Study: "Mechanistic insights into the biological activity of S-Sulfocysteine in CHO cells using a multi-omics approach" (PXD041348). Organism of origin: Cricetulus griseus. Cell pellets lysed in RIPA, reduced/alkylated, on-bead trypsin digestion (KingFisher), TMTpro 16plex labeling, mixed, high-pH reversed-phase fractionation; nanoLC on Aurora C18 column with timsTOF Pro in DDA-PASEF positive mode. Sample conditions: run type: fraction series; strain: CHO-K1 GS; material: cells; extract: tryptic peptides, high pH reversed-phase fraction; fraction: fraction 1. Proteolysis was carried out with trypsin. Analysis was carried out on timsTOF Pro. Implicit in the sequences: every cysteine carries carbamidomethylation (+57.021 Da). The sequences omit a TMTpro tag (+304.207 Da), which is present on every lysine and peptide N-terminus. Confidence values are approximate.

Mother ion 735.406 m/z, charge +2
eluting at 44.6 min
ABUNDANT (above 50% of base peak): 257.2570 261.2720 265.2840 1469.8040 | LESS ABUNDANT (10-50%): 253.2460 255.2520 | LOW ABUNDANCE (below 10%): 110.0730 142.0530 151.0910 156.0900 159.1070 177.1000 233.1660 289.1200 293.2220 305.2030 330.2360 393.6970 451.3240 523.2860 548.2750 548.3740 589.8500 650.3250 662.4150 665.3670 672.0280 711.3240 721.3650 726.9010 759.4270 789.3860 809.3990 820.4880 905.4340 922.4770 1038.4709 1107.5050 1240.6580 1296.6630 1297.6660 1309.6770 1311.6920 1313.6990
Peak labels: 451.3240 y1+ +K, 548.3740 y2+ +P, 662.4150 y3+ +N, 820.4880 y5+ +AS, 650.3250 b3+ +SEE, 721.3650 b4+ +A, 905.4340 b6-NH3+, 726.9010 precursor-NH3++, 1469.8040 precursor+
Ranked matches:
#1 SEEASNPK (0.90)
Bonds covered: 5 of 7; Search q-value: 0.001